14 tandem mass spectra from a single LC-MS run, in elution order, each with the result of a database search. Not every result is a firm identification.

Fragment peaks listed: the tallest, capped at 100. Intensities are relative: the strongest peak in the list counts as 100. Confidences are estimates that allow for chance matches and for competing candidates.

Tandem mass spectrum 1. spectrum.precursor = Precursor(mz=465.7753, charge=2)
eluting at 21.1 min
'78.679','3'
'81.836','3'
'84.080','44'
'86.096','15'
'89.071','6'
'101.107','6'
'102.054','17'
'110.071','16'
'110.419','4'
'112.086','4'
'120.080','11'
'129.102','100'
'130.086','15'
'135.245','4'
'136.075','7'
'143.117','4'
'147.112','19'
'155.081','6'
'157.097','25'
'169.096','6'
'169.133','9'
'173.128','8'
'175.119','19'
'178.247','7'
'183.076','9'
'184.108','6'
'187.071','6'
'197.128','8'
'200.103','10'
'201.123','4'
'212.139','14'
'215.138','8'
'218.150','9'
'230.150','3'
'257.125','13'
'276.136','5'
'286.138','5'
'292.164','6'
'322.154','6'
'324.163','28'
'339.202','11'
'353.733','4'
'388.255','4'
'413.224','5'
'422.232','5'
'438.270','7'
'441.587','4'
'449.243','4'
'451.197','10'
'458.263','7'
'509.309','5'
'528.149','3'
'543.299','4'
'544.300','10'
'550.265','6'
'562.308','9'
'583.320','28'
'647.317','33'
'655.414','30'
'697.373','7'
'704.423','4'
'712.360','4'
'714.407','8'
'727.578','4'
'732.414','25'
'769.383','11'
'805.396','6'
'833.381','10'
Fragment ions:
ion	m/z
imm(K-NH3)	84.080
imm(L/I)	86.096
a1	101.107
y1-H2O	129.102
y1-NH3	130.086
y1	147.112
y2-NH3	201.123
b2-CH4SO	212.139
y2	218.150
b2	276.136
y4	388.255
b5	543.299
y7	655.414
Peptide matches:
#1 KM[Oxidation]PGIAVAK (0.90)
Likely interfering peptide: VGEPVEM[Oxidation]R (2+), giving b2 157.097, y1 175.119, b3 286.138, y2 322.154, y3 451.197, y4 550.265, y5 647.317, y7 833.381

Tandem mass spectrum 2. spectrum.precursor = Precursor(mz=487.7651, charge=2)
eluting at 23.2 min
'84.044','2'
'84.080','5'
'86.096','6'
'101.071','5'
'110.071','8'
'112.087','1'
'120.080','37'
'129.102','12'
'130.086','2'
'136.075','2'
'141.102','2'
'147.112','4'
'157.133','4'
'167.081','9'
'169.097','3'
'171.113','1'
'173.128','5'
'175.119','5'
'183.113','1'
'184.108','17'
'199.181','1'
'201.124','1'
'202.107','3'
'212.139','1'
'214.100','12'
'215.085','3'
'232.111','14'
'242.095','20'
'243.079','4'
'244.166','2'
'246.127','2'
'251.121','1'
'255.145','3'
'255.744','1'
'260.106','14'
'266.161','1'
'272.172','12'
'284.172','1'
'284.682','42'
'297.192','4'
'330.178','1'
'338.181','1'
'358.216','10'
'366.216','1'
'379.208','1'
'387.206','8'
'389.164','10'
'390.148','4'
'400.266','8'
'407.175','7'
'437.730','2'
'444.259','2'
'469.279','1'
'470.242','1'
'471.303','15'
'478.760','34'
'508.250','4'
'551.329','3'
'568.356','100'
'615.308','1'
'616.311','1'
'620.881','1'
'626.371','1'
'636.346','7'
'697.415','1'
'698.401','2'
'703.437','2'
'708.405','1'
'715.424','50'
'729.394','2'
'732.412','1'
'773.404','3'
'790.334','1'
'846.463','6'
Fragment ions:
ion	m/z
imm(Q-NH3)	84.044
imm(K-NH3)	84.080
a1	101.071
imm(R-NH3)	112.087
imm(F)	120.080
internal-PA-CO	141.102
internal-PA	169.097
y1	175.119
a2	232.111
b2-H2O	242.095
b2-NH3	243.079
y2-NH3	255.145
b2	260.106
y2	272.172
y5++	284.682
internal-PAK	297.192
y6++	358.216
b3-H2O	389.164
b3-NH3	390.148
y3	400.266
b3	407.175
internal-FPAK	444.259
y4	471.303
p-H2O++	478.760
y5-NH3	551.329
y5	568.356
y6-NH3	698.401
y6	715.424
y7	846.463
Peptide matches:
#1 QMFPAKPR (0.99)

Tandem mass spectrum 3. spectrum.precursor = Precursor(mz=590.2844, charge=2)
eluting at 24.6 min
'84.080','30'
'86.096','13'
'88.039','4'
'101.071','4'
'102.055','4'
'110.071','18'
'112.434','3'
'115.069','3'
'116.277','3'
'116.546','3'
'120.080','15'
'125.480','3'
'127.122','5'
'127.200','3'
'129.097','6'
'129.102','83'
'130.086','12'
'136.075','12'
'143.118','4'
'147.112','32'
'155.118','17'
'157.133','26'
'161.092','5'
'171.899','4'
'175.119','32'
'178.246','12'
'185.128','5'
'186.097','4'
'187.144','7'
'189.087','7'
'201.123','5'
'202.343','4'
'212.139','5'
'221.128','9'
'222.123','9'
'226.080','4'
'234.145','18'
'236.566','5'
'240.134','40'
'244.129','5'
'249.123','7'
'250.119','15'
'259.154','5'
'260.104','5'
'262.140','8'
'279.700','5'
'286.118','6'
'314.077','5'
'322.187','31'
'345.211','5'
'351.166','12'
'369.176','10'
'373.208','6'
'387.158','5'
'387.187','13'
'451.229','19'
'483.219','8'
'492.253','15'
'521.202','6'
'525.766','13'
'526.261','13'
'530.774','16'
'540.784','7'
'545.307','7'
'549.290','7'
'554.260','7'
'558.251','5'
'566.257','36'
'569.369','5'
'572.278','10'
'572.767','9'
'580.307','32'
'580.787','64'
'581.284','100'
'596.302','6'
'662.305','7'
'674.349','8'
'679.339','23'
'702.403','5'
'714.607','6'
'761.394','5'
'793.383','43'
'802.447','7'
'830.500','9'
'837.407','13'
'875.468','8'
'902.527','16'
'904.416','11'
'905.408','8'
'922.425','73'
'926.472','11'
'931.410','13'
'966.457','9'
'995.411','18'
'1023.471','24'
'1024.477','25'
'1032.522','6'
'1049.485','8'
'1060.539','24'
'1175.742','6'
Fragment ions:
ion	m/z
imm(K-NH3)	84.080
imm(L/I)	86.096
imm(D)	88.039
a1	102.055
imm(F)	120.080
y1	175.119
b2-H2O	240.134
y2	322.187
b3-H2O	369.176
b3	387.187
y3	451.229
b4-H2O	483.219
y8++	525.766
y4	566.257
p-H2O++	581.284
b5-H2O	596.302
y5	679.339
y6	793.383
y7-H2O	904.416
y7	922.425
Peptide matches:
#1 EKENIDEFR (0.99)

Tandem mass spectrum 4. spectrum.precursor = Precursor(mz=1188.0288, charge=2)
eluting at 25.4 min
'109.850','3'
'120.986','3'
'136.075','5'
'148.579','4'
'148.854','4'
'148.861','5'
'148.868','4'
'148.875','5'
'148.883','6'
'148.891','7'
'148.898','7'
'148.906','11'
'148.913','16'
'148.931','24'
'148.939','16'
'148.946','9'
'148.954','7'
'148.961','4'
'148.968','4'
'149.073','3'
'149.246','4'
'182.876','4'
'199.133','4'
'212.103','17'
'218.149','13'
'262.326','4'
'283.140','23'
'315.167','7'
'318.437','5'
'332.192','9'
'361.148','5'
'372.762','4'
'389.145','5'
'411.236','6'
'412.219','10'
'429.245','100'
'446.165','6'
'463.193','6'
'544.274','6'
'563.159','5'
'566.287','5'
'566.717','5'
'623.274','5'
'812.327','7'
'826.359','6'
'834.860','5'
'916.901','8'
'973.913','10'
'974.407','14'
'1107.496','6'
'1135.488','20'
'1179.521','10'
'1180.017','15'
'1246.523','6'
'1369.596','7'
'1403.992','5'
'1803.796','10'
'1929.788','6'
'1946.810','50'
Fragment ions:
ion	m/z
imm(Y)	136.075
internal-PN	212.103
y2	218.149
internal-PNA	283.140
y3-NH3	315.167
y3	332.192
a4	361.148
b4	389.145
y4-H2O	411.236
y4-NH3	412.219
y4	429.245
b5	446.165
internal-NANY	463.193
y5	544.274
b16-NH3++	826.359
b16++	834.860
b18++	973.913
b18++ iso1	974.407
a11	1107.496
b11	1135.488
p-NH3++	1179.521
p-NH3++ iso1	1180.017
b13	1369.596
b18-NH3	1929.788
b18	1946.810
Peptide matches:
#1 [Gln->pyro-Glu]-QGGYGQQGGYRPHNANYDPNAK (0.90)

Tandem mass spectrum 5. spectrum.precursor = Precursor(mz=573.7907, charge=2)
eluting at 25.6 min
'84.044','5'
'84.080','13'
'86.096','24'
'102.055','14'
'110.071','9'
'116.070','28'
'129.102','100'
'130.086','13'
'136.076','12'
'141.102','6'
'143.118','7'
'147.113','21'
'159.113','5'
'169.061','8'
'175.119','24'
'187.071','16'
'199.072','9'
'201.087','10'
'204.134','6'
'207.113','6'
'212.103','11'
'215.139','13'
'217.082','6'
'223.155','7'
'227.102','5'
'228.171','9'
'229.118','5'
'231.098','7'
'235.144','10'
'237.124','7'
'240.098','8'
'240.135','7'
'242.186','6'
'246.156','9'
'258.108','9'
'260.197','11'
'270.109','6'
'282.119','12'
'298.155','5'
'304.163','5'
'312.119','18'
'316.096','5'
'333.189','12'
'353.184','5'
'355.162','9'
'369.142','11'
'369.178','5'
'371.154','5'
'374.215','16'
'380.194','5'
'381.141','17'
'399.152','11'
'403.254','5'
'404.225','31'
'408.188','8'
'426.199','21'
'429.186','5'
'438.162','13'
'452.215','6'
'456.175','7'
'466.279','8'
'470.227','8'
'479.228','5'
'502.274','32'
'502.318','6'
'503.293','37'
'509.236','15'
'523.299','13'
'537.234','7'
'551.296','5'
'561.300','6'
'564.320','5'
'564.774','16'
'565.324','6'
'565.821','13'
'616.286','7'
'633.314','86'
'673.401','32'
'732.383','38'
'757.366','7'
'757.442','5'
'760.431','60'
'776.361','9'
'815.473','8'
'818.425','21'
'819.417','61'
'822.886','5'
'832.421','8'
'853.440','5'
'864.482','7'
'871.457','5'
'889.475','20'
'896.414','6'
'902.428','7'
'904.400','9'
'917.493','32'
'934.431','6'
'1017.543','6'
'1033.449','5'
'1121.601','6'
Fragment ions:
ion	m/z
imm(E-H2O)	84.044
a1	102.055
b2-H2O	169.061
y1	175.119
b2	187.071
b3-H2O	240.098
b3	258.108
y3	333.189
b4-H2O	369.142
y4	404.225
b5-H2O	456.175
y5	503.293
y7	673.401
y8	760.431
y9-H2O	871.457
y9	889.475
y11	1017.543
Peptide matches:
#1 EGAESVAVATGR (0.99)

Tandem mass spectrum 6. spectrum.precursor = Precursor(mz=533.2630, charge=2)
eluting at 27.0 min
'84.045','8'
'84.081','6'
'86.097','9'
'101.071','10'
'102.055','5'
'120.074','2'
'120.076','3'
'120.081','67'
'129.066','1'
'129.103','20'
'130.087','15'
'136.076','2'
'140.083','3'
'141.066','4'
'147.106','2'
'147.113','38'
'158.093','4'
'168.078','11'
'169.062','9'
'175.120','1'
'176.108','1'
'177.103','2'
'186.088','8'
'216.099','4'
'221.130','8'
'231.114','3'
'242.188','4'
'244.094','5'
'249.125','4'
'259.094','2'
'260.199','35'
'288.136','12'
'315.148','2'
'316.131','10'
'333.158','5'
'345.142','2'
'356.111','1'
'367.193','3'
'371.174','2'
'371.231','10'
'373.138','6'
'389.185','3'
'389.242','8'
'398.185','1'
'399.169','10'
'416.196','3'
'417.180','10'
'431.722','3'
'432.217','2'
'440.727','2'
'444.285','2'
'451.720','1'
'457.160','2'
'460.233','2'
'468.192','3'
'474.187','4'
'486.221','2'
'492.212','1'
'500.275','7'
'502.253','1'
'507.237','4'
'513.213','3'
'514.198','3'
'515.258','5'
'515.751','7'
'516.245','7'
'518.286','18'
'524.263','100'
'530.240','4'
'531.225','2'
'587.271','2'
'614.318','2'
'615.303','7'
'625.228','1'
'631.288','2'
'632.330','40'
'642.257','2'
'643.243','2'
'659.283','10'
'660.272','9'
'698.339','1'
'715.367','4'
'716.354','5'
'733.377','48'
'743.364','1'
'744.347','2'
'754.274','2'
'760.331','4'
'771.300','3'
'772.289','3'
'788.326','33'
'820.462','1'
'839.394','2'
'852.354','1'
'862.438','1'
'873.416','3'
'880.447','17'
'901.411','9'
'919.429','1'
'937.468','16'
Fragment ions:
ion	m/z
imm(E-H2O)	84.045
imm(K-NH3)	84.081
imm(L/I)	86.097
a1	101.071
imm(E)	102.055
imm(F)	120.081
y1-H2O	129.103
y1-NH3	130.087
y1	147.113
a2	158.093
b2-H2O	168.078
b2-NH3	169.062
b2	186.088
internal-TN	216.099
internal-FT-CO	221.130
internal-FT-H2O	231.114
y2-H2O	242.188
internal-NE	244.094
internal-FT	249.125
internal-EE	259.094
y2	260.199
b3-H2O	315.148
b3-NH3	316.131
b3	333.158
internal-TNE	345.142
y6++	367.193
y3-H2O	371.231
internal-NEE	373.138
y3	389.242
b4-H2O	416.196
b4-NH3	417.180
y7-H2O++	431.722
y7-NH3++	432.217
y7++	440.727
y8-H2O++	460.233
internal-TNEE	474.187
internal-NEEL	486.221
internal-FTNE	492.212
y4-H2O	500.275
y4	518.286
p-H2O++	524.263
b5-H2O	530.240
b5-NH3	531.225
y5-H2O	614.318
y5-NH3	615.303
y5	632.330
b6-H2O	659.283
b6-NH3	660.272
y6-H2O	715.367
y6-NH3	716.354
y6	733.377
b7-H2O	788.326
y7-H2O	862.438
y7	880.447
b8-H2O	901.411
b8	919.429
y8	937.468
Peptide matches:
#1 QGFTNEELK (0.99)

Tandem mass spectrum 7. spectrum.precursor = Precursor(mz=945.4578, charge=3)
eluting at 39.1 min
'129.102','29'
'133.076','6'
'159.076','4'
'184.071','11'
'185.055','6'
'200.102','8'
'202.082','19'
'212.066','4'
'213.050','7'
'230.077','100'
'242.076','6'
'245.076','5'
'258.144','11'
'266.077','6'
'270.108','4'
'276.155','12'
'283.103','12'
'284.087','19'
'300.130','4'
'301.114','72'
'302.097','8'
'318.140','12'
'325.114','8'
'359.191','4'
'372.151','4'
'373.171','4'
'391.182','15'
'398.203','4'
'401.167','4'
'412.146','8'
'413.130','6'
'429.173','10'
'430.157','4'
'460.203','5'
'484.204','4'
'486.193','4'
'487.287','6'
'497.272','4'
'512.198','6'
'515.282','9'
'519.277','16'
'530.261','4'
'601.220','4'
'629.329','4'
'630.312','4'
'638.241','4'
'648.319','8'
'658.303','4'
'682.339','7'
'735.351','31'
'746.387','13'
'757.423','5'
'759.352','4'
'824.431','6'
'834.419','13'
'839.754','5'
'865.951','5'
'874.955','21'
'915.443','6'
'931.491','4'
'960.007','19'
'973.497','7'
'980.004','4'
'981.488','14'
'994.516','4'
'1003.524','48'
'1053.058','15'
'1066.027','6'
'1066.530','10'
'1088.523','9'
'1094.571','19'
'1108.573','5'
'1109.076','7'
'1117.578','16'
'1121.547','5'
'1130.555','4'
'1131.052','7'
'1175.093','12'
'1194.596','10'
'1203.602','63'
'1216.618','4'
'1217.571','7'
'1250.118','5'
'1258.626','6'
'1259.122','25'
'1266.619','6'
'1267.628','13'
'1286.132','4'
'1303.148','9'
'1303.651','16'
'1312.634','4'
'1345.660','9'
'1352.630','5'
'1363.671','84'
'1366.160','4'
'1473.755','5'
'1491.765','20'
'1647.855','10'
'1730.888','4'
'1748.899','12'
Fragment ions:
ion	m/z
y1-H2O	129.102
internal-TG	159.076
internal-AQ	200.102
a2	202.082
b2-H2O	212.066
b2-NH3	213.050
b2	230.077
internal-DE	245.076
y2-H2O	258.144
internal-PGD	270.108
y2	276.155
b3-H2O	283.103
b3-NH3	284.087
b3	301.114
internal-GDE	302.097
internal-SGIT	359.191
internal-DAQG	372.151
y3-H2O	373.171
y3	391.182
internal-KPGD	398.203
internal-GDEV	401.167
b4-NH3	412.146
b4	429.173
internal-QGDE	430.157
internal-SEKD	460.203
b5	486.193
y4	519.277
internal-PGDIF	530.261
b6	601.220
internal-PGDIFV	629.329
y5-H2O	630.312
y5	648.319
y12++	682.339
y6	735.351
y13++	746.387
y15++	824.431
y7	834.419
y16-H2O++	865.951
y16++	874.955
y17++	931.491
y18++	960.007
y8	981.488
y19-H2O++	994.516
y19++	1003.524
y20++	1053.058
y9	1094.571
y21-H2O++	1108.573
y21-NH3++	1109.076
y21++	1117.578
y22++	1175.093
y23-H2O++	1194.596
y23++	1203.602
y24-H2O++	1258.626
y24-NH3++	1259.122
y11	1266.619
y24++	1267.628
y25++	1303.148
y25++ iso1	1303.651
y12-H2O	1345.660
y12	1363.671
y13-H2O	1473.755
y13	1491.765
y15	1647.855
y16-H2O	1730.888
y16	1748.899
Peptide matches:
#1 NDAQGDEVSGITGVKPGDIFVSEKDEK (0.99)

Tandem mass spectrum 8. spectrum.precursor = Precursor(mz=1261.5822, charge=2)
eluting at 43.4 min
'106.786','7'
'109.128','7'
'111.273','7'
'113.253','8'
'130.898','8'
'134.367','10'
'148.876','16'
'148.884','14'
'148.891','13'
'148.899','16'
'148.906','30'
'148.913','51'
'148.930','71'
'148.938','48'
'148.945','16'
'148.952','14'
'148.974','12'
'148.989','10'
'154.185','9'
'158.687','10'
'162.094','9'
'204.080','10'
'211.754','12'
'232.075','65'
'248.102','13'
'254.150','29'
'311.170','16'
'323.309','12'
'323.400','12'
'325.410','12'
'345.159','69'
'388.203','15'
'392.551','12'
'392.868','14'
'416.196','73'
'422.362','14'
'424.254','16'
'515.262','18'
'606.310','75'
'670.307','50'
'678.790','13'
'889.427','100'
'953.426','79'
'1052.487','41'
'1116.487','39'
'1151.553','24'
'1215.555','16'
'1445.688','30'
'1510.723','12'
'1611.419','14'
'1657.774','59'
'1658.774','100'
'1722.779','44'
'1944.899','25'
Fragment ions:
ion	m/z
a2	204.080
b2	232.075
b3	345.159
a4	388.203
b4	416.196
b5	515.262
y5-CH4SO	606.310
y5	670.307
y8-CH4SO	889.427
y8	953.426
y9-CH4SO	1052.487
y9	1116.487
y10-CH4SO	1151.553
y10	1215.555
y12-CH4SO	1445.688
y14-CH4SO	1657.774
y14-CH4SO iso1	1658.774
Peptide matches:
#1 AC[Carbamidomethyl]IAVGTQPDFFVYPGEPHNM[Oxidation]R (0.90)

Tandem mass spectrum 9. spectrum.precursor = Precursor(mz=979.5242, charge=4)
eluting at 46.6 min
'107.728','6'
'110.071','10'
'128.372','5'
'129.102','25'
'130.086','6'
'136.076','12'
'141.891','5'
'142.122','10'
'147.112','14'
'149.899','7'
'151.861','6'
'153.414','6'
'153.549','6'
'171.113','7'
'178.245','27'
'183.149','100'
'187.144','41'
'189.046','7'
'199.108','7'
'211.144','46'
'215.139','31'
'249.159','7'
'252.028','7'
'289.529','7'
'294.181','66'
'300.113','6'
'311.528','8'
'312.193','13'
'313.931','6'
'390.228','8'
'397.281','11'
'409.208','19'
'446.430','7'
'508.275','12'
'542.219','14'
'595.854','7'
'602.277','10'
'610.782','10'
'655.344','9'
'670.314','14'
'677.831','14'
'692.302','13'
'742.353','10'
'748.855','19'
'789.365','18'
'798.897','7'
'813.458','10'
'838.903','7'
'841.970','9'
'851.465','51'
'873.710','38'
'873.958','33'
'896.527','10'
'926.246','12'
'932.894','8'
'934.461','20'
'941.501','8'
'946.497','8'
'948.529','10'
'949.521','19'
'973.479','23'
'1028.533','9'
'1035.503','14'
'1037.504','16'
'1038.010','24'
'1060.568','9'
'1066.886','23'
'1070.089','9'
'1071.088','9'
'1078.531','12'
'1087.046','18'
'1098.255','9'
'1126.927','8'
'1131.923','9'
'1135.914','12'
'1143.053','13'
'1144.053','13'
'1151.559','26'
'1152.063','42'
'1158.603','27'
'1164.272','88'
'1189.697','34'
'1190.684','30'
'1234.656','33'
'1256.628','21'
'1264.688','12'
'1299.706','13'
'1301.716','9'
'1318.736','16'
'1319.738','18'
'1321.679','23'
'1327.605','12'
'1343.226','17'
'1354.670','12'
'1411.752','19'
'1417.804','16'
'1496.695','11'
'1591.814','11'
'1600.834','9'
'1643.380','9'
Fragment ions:
ion	m/z
imm(H)	110.071
y1-H2O	129.102
y1-NH3	130.086
y1	147.112
a2	187.144
b2	215.139
y2	294.181
b3	312.193
y3	409.208
y4	508.275
internal-PTNND	542.219
y5	655.344
internal-PTNNDK	670.314
y14++	841.970
b8	851.465
y16++	948.529
y18-H2O++	1060.568
y28+++	1098.255
y29+++	1131.923
y30+++	1164.272
y10	1189.697
y11-NH3	1301.716
y11	1318.736
y11 iso1	1319.738
y12	1417.804
Peptide matches:
#1 ITPIPTNNDKHSAFLQEIVNHQVEPIKPVFVDFK (0.90)

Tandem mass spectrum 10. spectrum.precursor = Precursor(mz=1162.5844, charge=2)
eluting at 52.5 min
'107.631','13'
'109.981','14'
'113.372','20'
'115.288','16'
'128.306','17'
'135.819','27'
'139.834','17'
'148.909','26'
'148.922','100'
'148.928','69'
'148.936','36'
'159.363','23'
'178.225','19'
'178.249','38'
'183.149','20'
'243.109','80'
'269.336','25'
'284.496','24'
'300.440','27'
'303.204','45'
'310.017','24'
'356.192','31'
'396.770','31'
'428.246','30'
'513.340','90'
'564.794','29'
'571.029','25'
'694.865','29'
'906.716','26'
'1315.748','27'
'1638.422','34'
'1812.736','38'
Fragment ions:
ion	m/z
b2	243.109
y3	303.204
b3	356.192
y5	513.340
Peptide matches:
#1 NQITGYLVDNDGM[Oxidation]INFPIVGK (0.60)

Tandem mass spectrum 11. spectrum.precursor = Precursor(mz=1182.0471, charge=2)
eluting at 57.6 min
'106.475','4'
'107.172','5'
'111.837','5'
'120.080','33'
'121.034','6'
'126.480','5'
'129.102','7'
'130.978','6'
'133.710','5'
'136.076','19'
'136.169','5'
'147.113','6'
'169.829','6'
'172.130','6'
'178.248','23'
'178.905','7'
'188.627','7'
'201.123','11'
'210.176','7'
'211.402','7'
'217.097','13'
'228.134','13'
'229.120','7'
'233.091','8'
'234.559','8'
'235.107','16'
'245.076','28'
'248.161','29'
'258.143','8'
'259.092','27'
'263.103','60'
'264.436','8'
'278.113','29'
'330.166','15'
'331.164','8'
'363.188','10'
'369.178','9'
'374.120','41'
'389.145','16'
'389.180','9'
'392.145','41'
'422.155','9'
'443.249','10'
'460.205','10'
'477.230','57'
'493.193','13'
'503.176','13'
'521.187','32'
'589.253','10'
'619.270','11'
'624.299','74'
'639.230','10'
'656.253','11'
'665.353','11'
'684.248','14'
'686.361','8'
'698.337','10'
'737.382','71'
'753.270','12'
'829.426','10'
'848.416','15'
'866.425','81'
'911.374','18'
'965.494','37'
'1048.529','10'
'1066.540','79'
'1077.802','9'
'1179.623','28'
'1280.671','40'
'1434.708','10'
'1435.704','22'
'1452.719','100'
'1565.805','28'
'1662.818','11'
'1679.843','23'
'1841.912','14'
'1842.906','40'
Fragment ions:
ion	m/z
imm(F)	120.080
y1-H2O	129.102
imm(Y)	136.076
y1	147.113
internal-TV	201.123
internal-NL	228.134
internal-VE	229.120
a2	235.107
internal-DE	245.076
y2	248.161
internal-EE	259.092
b2	263.103
internal-YN	278.113
internal-DTI	330.166
y3	363.188
internal-DEE	374.120
b3	392.145
internal-EEY	422.155
internal-ITVE	443.249
y4-NH3	460.205
y4	477.230
a4	493.193
b4-H2O	503.176
b4	521.187
y5	624.299
a5	656.253
b5	684.248
y6	737.382
y7-H2O	848.416
y7	866.425
b7	911.374
y8	965.494
y9-H2O	1048.529
y9	1066.540
y10	1179.623
y11	1280.671
y13-H2O	1434.708
y13-NH3	1435.704
y13	1452.719
y14	1565.805
y15-NH3	1662.818
y15	1679.843
y16	1842.906
Peptide matches:
#1 FDEEYNLGDTITVELFNDTK (0.99)

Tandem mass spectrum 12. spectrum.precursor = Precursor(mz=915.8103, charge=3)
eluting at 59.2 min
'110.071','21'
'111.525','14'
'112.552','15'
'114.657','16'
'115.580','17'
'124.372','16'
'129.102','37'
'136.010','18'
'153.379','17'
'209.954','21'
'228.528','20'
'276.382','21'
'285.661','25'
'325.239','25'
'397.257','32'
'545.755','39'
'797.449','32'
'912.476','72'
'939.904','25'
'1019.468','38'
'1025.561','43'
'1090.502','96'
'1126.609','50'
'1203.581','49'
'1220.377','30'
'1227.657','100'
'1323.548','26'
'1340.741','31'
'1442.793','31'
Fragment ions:
ion	m/z
imm(H)	110.071
y1-H2O	129.102
y3	397.257
b10++	545.755
y7	797.449
y8	912.476
b9	1019.468
y9	1025.561
b10	1090.502
y10	1126.609
b11	1203.581
y11	1227.657
y12	1340.741
Peptide matches:
#1 KEFEAGVEEAITTLTTIDSEIAHLK (0.90)

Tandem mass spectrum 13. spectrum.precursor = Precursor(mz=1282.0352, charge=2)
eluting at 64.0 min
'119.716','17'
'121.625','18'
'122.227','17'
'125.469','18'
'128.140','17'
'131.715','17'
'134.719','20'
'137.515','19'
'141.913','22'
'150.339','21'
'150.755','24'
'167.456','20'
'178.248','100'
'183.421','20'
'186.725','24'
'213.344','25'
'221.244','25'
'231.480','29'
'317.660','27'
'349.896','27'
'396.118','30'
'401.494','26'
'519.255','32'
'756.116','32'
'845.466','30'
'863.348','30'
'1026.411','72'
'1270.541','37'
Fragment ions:
ion	m/z
y4	519.255
y7	863.348
y8	1026.411
y10	1270.541
Peptide matches:
#1 WPDFDQELFDMIYNDDSQER (0.60)

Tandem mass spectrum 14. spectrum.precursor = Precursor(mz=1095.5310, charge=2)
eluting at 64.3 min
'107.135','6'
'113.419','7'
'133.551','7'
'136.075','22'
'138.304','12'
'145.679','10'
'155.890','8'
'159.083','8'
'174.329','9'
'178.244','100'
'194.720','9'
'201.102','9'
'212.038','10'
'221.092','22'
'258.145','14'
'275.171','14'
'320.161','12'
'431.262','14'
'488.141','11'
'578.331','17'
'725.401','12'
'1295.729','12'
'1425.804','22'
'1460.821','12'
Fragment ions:
ion	m/z
imm(Y)	136.075
b2	221.092
y2-NH3	258.145
y2	275.171
b3	320.161
y4	431.262
y5	578.331
y6	725.401
Peptide matches:
#1 GYVEGTFYNALSYFFGVQK (0.90)

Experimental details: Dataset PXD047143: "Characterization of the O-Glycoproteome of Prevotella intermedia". Species: Prevotella intermedia ATCC 25611 = DSM 20706. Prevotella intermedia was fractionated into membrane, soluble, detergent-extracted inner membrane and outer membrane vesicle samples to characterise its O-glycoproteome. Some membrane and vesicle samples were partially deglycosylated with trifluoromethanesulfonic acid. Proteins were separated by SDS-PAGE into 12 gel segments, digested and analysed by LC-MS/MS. Conditions of this sample: strain: ATCC 25611. Protein cleavage by trypsin. Instrument of acquisition: Orbitrap Fusion Lumos.